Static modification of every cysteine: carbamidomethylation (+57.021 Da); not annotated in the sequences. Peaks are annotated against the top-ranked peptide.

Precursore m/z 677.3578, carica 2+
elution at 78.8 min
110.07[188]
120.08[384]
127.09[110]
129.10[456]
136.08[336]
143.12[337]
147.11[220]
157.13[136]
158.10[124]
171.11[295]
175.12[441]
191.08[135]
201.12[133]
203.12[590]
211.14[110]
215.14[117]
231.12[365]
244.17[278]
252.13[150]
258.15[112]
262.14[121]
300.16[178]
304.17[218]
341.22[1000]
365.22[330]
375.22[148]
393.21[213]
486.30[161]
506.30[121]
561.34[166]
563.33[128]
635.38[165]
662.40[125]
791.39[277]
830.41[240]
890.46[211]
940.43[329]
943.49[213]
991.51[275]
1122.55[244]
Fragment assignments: y1-H2O at 129.10; y1 at 147.11; y2 at 244.17; y3 at 341.22; b4-H2O at 393.21; y7 at 830.41; y8 at 943.49
Candidate peptides:
#1 EPALLECSLPPK: probable, 90%
Modifications: only the fixed ones
Mass error: +0.0 ppm
Intensity explained: 27%
Bonds covered: 5 of 11
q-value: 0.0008
Source protein: glycogenin glucosyltransferase (GEV33_004062, A0A8J6HH77)
Protein's organism: Tenebrio molitor
Precursor neutral mass: 1352.701 Da
Stretches of unproven order: E1-L4, E6-L9

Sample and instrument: The material is from Tenebrio molitor. Cleavage enzyme: trypsin. Spectra were recorded on Q Exactive HF using HCD fragmentation.